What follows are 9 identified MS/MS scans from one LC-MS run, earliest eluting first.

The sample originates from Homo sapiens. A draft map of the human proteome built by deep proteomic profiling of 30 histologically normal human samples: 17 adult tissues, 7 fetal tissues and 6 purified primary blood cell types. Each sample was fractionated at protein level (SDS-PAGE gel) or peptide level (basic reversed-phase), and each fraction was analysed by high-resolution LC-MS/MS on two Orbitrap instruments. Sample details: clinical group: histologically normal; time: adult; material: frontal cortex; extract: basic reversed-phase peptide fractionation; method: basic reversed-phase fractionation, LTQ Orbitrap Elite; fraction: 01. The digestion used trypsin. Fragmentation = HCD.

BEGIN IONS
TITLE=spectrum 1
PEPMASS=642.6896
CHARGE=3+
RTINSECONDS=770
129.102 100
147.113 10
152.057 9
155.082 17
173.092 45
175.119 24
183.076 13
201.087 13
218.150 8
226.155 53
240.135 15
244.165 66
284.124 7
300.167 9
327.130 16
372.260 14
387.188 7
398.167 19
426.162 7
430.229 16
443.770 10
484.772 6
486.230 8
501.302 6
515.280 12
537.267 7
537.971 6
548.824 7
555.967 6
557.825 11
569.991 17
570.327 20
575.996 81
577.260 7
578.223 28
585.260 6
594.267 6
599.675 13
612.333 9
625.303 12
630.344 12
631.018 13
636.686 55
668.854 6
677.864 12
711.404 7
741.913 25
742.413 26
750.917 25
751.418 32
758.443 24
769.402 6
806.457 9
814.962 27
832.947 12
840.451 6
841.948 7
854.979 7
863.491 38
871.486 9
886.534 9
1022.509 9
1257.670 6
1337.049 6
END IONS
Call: EAPKEEKVEKKEEKPK
Reliability: 99%
Labelled peaks:
ion	m/z
y1 +K	147.113
y2 +P	244.165
y3 +K	372.260
y4 +E	501.302
y5 +E	630.344
y6 +K	758.443
y7 +K	886.534
y7²⁺	443.770
y9²⁺ +VE	557.825
y12²⁺ +EEK	750.917
y13²⁺ +K	814.962
y14²⁺ +P	863.491
y14³⁺	575.996
y15³⁺ +A	599.675
b2 +EA	201.087
b14²⁺	841.948
y1-H2O	129.102
y2-H2O	226.155
y5-H2O	612.333
y9-H2O²⁺	548.824
y12-H2O²⁺	741.913
y13-NH3²⁺	806.457
y14-NH3²⁺	854.979
b2-H2O	183.076
b5-H2O	537.267
b9-H2O	1022.509
b14-H2O²⁺	832.947
a2	173.092
parent-H2O³⁺	636.686
int(KEE)	387.188
int(KEEK)	515.280
int(PKEEKV)	711.404
y12-H2O²⁺ iso1	742.413
y12²⁺ iso1	751.418

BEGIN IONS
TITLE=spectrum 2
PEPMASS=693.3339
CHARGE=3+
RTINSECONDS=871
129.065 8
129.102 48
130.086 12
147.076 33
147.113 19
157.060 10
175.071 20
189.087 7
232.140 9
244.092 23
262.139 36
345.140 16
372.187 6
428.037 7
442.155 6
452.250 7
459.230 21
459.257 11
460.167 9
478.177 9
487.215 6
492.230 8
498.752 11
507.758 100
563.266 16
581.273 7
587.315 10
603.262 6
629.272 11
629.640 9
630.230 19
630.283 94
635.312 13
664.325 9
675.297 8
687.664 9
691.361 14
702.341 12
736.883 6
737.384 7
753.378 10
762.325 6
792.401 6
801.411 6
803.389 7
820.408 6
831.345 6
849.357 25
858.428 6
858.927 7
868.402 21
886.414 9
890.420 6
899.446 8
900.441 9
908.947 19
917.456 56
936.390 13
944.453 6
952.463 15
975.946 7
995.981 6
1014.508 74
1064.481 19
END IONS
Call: SSSTDQKDSKPPEKATEDK
Reliability: 99%
Labelled peaks:
ion	m/z
y1 +K	147.113
y2 +D	262.139
y4 +TE	492.230
y5 +A	563.266
y6 +K	691.361
y7 +E	820.408
y8 +P	917.456
y8²⁺	459.230
y9 +P	1014.508
y9²⁺	507.758
y13²⁺	736.883
y15²⁺ +DQ	858.428
y17²⁺ +ST	952.463
y17³⁺	635.312
y18²⁺ +S	995.981
b2 +SS	175.071
b5 +STD	478.177
b8 +QKD	849.357
b9 +S	936.390
b10 +K	1064.481
b11²⁺ +P	581.273
y1-H2O	129.102
y1-NH3	130.086
y8-H2O	899.446
y9-H2O²⁺	498.752
y12-NH3²⁺	664.325
y14-NH3²⁺	792.401
b2-H2O	157.060
b3-H2O	244.092
b4-H2O	345.140
b5-H2O	460.167
b8-H2O	831.345
a2	147.076
parent-NH3³⁺	687.664
int(ST)	189.087
int(DQK)	372.187
int(KPPE)	452.250
int(KDSK)	459.257
int(DQKD)	487.215
y13²⁺ iso1	737.384
y15²⁺ iso1	858.927
y8-H2O iso1	900.441

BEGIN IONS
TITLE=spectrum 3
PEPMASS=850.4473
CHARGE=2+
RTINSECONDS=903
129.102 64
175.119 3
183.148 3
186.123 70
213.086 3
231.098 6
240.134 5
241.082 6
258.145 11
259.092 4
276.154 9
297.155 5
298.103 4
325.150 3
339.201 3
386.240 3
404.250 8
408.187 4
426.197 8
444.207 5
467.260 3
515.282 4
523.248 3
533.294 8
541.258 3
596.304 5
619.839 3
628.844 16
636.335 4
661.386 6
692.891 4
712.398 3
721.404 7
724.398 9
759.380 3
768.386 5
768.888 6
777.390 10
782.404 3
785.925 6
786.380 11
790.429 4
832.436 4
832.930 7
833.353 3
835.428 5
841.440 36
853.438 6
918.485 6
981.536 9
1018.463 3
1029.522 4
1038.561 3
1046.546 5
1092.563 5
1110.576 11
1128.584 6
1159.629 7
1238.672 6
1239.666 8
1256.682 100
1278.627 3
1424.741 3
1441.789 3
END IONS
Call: EEGKPLQQEKEKEK
Reliability: 99%
Labelled peaks:
ion	m/z
y2 +EK	276.154
y3 +K	404.250
y4 +E	533.294
y5 +K	661.386
y6 +E	790.429
y7 +Q	918.485
y8 +Q	1046.546
y9 +L	1159.629
y10 +P	1256.682
y10²⁺	628.844
y11²⁺ +K	692.891
y12 +G	1441.789
y12²⁺	721.404
y13²⁺ +E	785.925
b2 +EE	259.092
b4 +GK	444.207
b5 +P	541.258
b7 +LQ	782.404
b12	1424.741
b13²⁺ +E	777.390
y1-H2O	129.102
y2-H2O	258.145
y3-H2O	386.240
y4-H2O	515.282
y8-NH3	1029.522
y10-H2O	1238.672
y10-NH3	1239.666
y10-H2O²⁺	619.839
y12-H2O²⁺	712.398
b2-H2O	241.082
b3-H2O	298.103
b4-H2O	426.197
b5-H2O	523.248
b6-H2O	636.335
b11-H2O	1278.627
b13-H2O²⁺	768.386
a2	231.098
parent-H2O²⁺	841.440
int(GK)	186.123
int(PLQ)	339.201
int(PLQQ)	467.260
int(PLQQE)	596.304
int(PLQQEK)	724.398
b13-H2O²⁺ iso1	768.888

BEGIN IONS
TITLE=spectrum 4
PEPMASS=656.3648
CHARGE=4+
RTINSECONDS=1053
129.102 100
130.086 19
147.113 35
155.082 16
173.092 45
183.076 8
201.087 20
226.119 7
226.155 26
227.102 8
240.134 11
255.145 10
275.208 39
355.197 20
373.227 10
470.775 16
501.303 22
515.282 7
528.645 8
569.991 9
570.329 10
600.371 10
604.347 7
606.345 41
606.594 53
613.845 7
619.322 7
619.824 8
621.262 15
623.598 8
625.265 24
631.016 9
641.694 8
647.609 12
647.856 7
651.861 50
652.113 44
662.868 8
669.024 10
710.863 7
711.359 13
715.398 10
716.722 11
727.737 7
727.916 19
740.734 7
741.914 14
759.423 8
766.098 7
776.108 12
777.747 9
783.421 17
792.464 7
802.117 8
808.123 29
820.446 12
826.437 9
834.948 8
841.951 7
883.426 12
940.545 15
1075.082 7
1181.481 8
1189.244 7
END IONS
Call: EAPKEEKVEKKEEKPKDVPEKK
Reliability: 90%
Labelled peaks:
ion	m/z
y1 +K	147.113
y2 +K	275.208
y4 +PE	501.303
y5 +V	600.371
y6 +D	715.398
y8 +PK	940.545
y8²⁺	470.775
y12²⁺	727.916
y15³⁺ +VEK	604.347
y20³⁺	808.123
y20⁴⁺	606.345
b2 +EA	201.087
b14²⁺	841.951
b20³⁺	783.421
y1-H2O	129.102
y1-NH3	130.086
b2-H2O	183.076
a2	173.092
parent-H2O⁴⁺	651.861
parent-NH3⁴⁺	652.113
int(PKE)	355.197
int(KEEK)	515.282
y20⁴⁺ iso1	606.594

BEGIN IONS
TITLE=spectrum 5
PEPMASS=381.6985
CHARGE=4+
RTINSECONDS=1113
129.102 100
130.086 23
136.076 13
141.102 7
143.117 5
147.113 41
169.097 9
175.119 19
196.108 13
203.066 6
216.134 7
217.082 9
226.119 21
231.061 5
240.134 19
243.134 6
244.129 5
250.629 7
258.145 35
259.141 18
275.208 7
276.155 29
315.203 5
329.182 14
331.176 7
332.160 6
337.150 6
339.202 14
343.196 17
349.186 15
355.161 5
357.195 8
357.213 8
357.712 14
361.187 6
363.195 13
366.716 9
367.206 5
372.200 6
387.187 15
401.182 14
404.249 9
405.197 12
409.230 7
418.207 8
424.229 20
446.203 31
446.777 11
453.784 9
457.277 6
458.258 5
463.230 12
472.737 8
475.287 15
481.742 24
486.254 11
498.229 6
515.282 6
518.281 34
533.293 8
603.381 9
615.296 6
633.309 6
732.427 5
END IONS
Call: KGYNVN(+0.98)DEKAKEK
Reliability: 99%
Labelled peaks:
ion	m/z
y1 +K	147.113
y2 +E	276.155
y3 +K	404.249
y4 +A	475.287
y5 +K	603.381
y6 +E	732.427
y6²⁺	366.716
y7²⁺ +D	424.229
y8²⁺ +N(+0.98)	481.742
b3 +KGY	349.186
b4 +N	463.230
y1-H2O	129.102
y1-NH3	130.086
y2-H2O	258.145
y4-H2O	457.277
y4-NH3	458.258
y6-H2O²⁺	357.712
y8-H2O²⁺	472.737
b2-NH3	169.097
b3-H2O	331.176
b3-NH3	332.160
b4-NH3	446.203
int(N(+0.98)D-CO)	203.066
int(N(+0.98)D)	231.061
int(EKA)	329.182
imm. Y	136.076

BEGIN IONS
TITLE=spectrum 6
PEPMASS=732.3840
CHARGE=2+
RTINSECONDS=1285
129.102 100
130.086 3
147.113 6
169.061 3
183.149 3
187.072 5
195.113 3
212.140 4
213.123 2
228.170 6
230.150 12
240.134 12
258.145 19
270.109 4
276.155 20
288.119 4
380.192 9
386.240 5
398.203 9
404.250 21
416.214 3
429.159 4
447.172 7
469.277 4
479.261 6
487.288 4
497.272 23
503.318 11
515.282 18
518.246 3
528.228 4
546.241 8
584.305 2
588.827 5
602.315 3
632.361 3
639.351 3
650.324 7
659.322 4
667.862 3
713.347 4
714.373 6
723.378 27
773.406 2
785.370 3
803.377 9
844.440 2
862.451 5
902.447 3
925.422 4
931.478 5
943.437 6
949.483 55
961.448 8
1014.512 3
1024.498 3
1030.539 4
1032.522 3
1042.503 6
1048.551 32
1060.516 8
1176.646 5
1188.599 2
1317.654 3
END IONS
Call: EGTKVSETEVKEK
Reliability: 99%
Labelled peaks:
ion	m/z
y1 +K	147.113
y2 +E	276.155
y3 +K	404.250
y4 +V	503.318
y5 +E	632.361
y7 +ET	862.451
y8 +S	949.483
y9 +V	1048.551
y10 +K	1176.646
y10²⁺	588.827
y11²⁺ +T	639.351
y12²⁺ +G	667.862
b2 +EG	187.072
b3 +T	288.119
b4 +K	416.214
b5 +V	515.282
b6 +S	602.315
b9 +ETE	961.448
b10 +V	1060.516
b12 +KE	1317.654
y1-H2O	129.102
y1-NH3	130.086
y2-H2O	258.145
y3-H2O	386.240
y7-H2O	844.440
y8-H2O	931.478
y9-H2O	1030.539
b2-H2O	169.061
b3-H2O	270.109
b4-H2O	398.203
b5-H2O	497.272
b6-H2O	584.305
b7-H2O	713.347
b9-H2O	943.437
b10-H2O	1042.503
b12-H2O²⁺	650.324
a5	487.288
a10	1032.522
parent-H2O²⁺	723.378
int(TK-H2O)	212.140
int(KV)	228.170
int(TK)	230.150
int(SETE)	447.172

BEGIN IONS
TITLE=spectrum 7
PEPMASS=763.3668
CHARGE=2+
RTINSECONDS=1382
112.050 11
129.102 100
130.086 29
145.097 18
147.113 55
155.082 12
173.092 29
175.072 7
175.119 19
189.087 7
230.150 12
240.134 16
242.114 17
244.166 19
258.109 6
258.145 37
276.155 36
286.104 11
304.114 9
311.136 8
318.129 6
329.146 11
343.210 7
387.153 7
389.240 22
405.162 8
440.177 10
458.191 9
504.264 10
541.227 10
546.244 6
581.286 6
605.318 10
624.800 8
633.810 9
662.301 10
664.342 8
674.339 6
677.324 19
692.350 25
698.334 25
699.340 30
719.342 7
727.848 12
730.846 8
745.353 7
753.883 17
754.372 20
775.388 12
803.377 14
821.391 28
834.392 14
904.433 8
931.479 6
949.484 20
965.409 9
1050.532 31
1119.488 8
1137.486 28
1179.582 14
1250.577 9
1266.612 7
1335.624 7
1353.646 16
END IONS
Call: ATSSETKESTDIEK
Reliability: 99%
Labelled peaks:
ion	m/z
y1 +K	147.113
y2 +E	276.155
y3 +I	389.240
y4 +D	504.264
y5 +T	605.318
y6 +S	692.350
y7 +E	821.391
y8 +K	949.484
y9 +T	1050.532
y10 +E	1179.582
y11 +S	1266.612
y11²⁺	633.810
y12 +S	1353.646
y12²⁺	677.324
y13²⁺ +T	727.848
b2 +AT	173.092
b8	834.392
b11 +STD	1137.486
b12 +I	1250.577
y1-H2O	129.102
y1-NH3	130.086
y2-H2O	258.145
y6-H2O	674.339
y7-H2O	803.377
y8-H2O	931.479
y10-H2O²⁺	581.286
y11-H2O²⁺	624.800
y12-H2O	1335.624
y13-NH3²⁺	719.342
b2-H2O	155.082
b3-H2O	242.114
b4-H2O	329.146
b5-H2O	458.191
b11-H2O	1119.488
a2	145.097
parent-H2O²⁺	754.372
int(SS)	175.072
int(TS)	189.087
int(TK)	230.150
int(SSE-H2O)	286.104
int(SSE)	304.114
int(SET)	318.129
int(TSSE)	405.162

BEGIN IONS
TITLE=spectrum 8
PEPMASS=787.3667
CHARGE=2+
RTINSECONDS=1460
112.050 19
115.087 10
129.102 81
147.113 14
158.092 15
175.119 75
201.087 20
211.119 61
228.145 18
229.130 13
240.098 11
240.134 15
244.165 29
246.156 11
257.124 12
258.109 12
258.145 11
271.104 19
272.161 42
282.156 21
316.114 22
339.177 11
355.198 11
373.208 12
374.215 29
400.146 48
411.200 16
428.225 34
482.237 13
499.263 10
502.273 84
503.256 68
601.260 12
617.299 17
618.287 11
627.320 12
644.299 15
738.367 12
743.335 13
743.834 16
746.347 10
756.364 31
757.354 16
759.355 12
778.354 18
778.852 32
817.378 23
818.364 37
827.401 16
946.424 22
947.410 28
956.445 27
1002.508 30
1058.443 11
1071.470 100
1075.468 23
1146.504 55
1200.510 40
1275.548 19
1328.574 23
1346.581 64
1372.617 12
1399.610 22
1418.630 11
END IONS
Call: ARAEAQEAEDQ(+0.98)QAR
Reliability: 98%
Labelled peaks:
ion	m/z
y1 +R	175.119
y2 +A	246.156
y3 +Q	374.215
y4 +Q(+0.98)	503.256
y5 +D	618.287
y7 +AE	818.364
y8 +E	947.410
y9 +Q	1075.468
y10 +A	1146.504
y11 +E	1275.548
y12 +A	1346.581
b2 +AR	228.145
b4 +AE	428.225
b5 +A	499.263
b6 +Q	627.320
b7 +E	756.364
b8 +A	827.401
b9 +E	956.445
b10 +D	1071.470
b11 +Q(+0.98)	1200.510
b12 +Q	1328.574
b13 +A	1399.610
y1-NH3	158.092
y2-NH3	229.130
y5-NH3	601.260
y9-NH3	1058.443
y13-NH3²⁺	743.335
b2-NH3	211.119
b3-NH3	282.156
b4-NH3	411.200
b5-NH3	482.237
parent-H2O²⁺	778.354
parent-NH3²⁺	778.852
int(AE)	201.087
int(QE-H2O)	240.098
int(QE)	258.109
int(AED)	316.114
y13-NH3²⁺ iso1	743.834

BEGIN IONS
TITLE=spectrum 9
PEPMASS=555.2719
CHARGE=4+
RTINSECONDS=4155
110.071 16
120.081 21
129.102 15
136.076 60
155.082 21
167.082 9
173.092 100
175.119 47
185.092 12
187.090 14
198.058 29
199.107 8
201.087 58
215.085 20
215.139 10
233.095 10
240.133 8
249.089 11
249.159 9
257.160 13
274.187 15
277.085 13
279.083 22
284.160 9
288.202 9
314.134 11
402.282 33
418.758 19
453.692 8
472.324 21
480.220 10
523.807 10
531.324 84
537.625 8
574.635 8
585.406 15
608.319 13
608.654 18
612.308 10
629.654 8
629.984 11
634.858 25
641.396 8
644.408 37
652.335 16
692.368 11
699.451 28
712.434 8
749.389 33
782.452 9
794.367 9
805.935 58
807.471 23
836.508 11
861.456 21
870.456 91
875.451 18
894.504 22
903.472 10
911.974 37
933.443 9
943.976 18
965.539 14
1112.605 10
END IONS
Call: AEMM(+15.99)ELNDRFASYIEKVR
Reliability: 90%
Competing matches: AEM(+15.99)MELNDRFASYIEKVR - 5%
Same sequence; the site is what is uncertain.
Labelled peaks (top candidate):
ion	m/z
y1 +R	175.119
y2 +V	274.187
y3 +K	402.282
y4 +E	531.324
y5 +I	644.408
y6 +Y	807.471
y7 +S	894.504
y8 +A	965.539
y9 +F	1112.605
y10²⁺ +R	634.858
y11²⁺ +D	692.368
y12²⁺ +N	749.389
y13²⁺ +L	805.935
y13³⁺	537.625
y14²⁺ +E	870.456
y15²⁺ +M(+15.99)	943.976
y15³⁺	629.654
b2 +AE	201.087
y2-NH3	257.160
y14-H2O²⁺	861.456
y15-CH4SO²⁺	911.974
a2	173.092
int(M(+15.99)E-CO)	249.089
int(M(+15.99)E)	277.085
int(MM(+15.99))	279.083
imm. F	120.081
imm. Y	136.076
y15³⁺ iso1	629.984